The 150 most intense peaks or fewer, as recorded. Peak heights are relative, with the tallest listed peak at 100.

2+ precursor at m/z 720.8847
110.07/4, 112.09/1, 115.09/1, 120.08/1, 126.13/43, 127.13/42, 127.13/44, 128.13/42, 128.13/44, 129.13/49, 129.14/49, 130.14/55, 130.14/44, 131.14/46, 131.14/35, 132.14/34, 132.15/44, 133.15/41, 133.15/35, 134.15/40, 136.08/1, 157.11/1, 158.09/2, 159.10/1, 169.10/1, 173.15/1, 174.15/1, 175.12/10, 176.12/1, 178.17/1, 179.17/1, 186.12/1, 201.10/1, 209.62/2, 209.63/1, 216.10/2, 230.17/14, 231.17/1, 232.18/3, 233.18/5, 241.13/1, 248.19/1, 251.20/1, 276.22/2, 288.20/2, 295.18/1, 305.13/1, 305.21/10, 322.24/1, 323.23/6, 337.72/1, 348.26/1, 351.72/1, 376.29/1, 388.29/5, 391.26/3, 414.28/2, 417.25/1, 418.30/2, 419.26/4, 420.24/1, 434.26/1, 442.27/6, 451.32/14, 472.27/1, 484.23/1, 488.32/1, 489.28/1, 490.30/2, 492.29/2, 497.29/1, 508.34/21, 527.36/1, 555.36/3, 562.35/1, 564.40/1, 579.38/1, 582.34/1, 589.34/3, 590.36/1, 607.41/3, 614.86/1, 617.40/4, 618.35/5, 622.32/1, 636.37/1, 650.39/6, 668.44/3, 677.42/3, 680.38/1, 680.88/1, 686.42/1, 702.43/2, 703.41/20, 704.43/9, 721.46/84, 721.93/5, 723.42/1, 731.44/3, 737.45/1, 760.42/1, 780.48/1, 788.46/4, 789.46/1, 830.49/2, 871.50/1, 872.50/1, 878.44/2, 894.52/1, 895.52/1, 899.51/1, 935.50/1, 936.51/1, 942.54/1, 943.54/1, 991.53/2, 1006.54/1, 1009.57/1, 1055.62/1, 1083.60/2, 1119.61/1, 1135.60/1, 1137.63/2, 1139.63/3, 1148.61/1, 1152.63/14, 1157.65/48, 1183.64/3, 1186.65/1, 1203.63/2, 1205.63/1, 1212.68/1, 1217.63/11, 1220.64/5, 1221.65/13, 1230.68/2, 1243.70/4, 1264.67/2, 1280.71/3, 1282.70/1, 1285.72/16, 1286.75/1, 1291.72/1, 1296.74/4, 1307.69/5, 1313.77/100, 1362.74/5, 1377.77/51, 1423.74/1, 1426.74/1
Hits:
1. [+304.2071]-NAQLGM[+15.9949]ALM[+15.9949]R, probability 90%
Mods: a TMTpro tag on the N-terminus, oxidation on M6 and oxidation on M9
Molecular formula: C53[13C]7H106N16[15N]2O18S2
Calculated mass: 1439.7549 Da
Explained intensity: 56%
Cleavages seen: 9 of 9
Protein's organism: Python bivittatus
Observed mass: 1439.755 Da
Fragment assignments: [(112.09, "immonium R-17"), (126.13, "tag reporter"), (127.13, "tag reporter"), (127.13, "tag reporter"), (128.13, "tag reporter"), (128.13, "tag reporter"), (129.13, "tag reporter"), (129.14, "tag reporter"), (130.14, "tag reporter"), (130.14, "tag reporter"), (131.14, "tag reporter"), (131.14, "tag reporter"), (132.14, "tag reporter"), (132.15, "tag reporter"), (133.15, "tag reporter"), (133.15, "tag reporter"), (134.15, "tag reporter"), (157.11, "y(1)-18"), (158.09, "y(1)-17"), (175.12, "y(1)"), (176.12, "y(1) M+1"), (305.13, "y(2)-17"), (305.21, "tag ion"), (391.26, "a(1)"), (419.26, "b(1)"), (442.27, "y(4)-64"), (490.30, "b(2)"), (590.36, "a(3)"), (618.35, "b(3)"), (731.44, "b(4)"), (788.46, "b(5)"), (789.46, "b(5) M+1"), (871.50, "b(6)-64"), (935.50, "b(6)"), (936.51, "b(6) M+1"), (942.54, "b(7)-64"), (1006.54, "b(7)"), (1055.62, "b(8)-64"), (1119.61, "b(8)")]

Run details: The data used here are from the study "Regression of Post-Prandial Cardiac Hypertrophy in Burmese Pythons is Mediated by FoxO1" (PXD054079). Taxon: Python bivittatus. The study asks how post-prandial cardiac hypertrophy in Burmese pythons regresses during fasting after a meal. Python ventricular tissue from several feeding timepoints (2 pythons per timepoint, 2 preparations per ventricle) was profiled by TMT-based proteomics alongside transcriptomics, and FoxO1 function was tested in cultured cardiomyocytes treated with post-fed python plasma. Sample conditions: material: heart ventricle tissue; mixed: pooled feeding timepoints (TMT multiplex). Protein digestion was performed with trypsin. Which instrument? Q Exactive HF-X. Peaks come from MaxQuant's processed lists, in which most multiply charged fragments are given as 1+.